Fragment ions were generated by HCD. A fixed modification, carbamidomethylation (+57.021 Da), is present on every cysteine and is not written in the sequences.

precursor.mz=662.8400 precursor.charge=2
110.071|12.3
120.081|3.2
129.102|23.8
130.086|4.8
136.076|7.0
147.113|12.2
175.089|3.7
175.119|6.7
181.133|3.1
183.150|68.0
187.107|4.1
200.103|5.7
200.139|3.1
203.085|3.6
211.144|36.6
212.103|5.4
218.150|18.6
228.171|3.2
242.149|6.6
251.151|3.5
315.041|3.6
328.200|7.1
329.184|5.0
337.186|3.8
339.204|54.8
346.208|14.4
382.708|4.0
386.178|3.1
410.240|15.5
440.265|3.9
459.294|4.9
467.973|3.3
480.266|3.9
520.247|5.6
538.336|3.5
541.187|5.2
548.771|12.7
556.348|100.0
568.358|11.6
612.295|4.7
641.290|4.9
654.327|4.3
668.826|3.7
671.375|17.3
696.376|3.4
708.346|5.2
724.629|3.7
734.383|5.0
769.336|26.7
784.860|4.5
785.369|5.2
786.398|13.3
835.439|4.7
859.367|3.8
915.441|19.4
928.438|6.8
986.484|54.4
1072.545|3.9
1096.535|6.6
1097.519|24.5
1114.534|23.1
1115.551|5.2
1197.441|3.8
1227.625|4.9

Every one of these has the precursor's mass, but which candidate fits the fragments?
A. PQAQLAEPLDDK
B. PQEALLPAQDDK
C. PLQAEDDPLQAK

C = PLQAEDDPLQAK.

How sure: high
Assignments: 147.113: y1 +K; 218.150: y2 +A; 346.208: y3 +Q; 459.294: y4 +L; 556.348: y5 +P; 671.375: y6 +D; 786.398: y7 +D; 915.441: y8 +E; 986.484: y9 +A; 1114.534: y10 +Q; 1227.625: y11 +L; 211.144: b2 +PL; 339.204: b3 +Q; 410.240: b4 +A; 769.336: b7 +EDD; 129.102: y1-18; 130.086: y1-17; 200.139: y2-18; 328.200: y3-18; 329.184: y3-17; 1096.535: y10-18; 1097.519: y10-17; 548.771: y10-18^2; 183.150: a2; 654.327: precursor-17^2; 200.103: internal QA; 242.149: internal LQ